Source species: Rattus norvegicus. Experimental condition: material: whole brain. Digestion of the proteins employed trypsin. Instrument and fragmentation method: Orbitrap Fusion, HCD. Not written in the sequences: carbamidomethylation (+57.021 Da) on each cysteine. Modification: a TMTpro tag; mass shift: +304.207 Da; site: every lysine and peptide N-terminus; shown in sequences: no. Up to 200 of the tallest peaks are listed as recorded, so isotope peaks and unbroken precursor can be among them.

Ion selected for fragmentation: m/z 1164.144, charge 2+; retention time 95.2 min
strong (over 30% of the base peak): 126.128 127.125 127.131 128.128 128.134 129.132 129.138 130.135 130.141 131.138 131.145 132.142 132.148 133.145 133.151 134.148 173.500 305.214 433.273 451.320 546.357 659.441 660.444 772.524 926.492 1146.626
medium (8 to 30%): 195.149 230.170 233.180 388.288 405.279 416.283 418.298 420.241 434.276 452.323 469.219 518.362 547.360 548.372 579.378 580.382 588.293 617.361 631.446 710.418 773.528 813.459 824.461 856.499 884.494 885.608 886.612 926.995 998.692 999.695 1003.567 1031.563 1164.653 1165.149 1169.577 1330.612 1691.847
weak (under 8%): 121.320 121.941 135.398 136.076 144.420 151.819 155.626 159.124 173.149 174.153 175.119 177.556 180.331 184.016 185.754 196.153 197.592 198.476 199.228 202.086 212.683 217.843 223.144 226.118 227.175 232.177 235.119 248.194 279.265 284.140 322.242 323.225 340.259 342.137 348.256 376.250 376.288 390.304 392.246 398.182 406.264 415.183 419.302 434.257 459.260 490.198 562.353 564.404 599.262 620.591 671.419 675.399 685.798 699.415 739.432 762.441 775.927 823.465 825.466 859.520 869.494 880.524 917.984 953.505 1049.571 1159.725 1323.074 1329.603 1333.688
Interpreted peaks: 126.13 (reporter ion), 127.13 (reporter ion), 127.13 (reporter ion), 128.13 (reporter ion), 128.13 (reporter ion), 129.13 (reporter ion), 129.14 (reporter ion), 130.14 (reporter ion), 130.14 (reporter ion), 131.14 (reporter ion), 131.15 (reporter ion), 132.14 (reporter ion), 132.15 (reporter ion), 133.15 (reporter ion), 133.15 (reporter ion), 134.15 (reporter ion), 227.18 (int. LI), 305.21 (whole tag), 340.26 (int. LIL), 405.28 (a1+), 433.27 (b1+), 434.28 (b1+ iso1), 451.32 (y1+), 452.32 (y1+ iso1), 490.20 (int. LCSE), 518.36 (a2+), 546.36 (b2+), 547.36 (b2+ iso1), 562.35 (y2-NH3+), 579.38 (y2+), 580.38 (y2+ iso1), 631.45 (a3+), 659.44 (b3+), 660.44 (b3+ iso1), 710.42 (y3+), 772.52 (b4+), 773.53 (b4+ iso1), 824.46 (y4+), 825.47 (y4+ iso1), 885.61 (b5+), 886.61 (b5+ iso1), 953.51 (y5+), 998.69 (b6+), 999.70 (b6+ iso1), 1169.58 (y7+), 1329.60 (y8+), 1330.61 (y8+ iso1)
Interpretation: QLILLLCSEENMQK
Conf.: 90%
Modified residues: only the fixed ones; Chemical formula: C89[13C]14H177N21[15N]4O30S2; Share of listed intensity explained: 73%; Bond coverage: 12 of 13; Species: Rattus norvegicus; Measured neutral mass: 2326.273 Da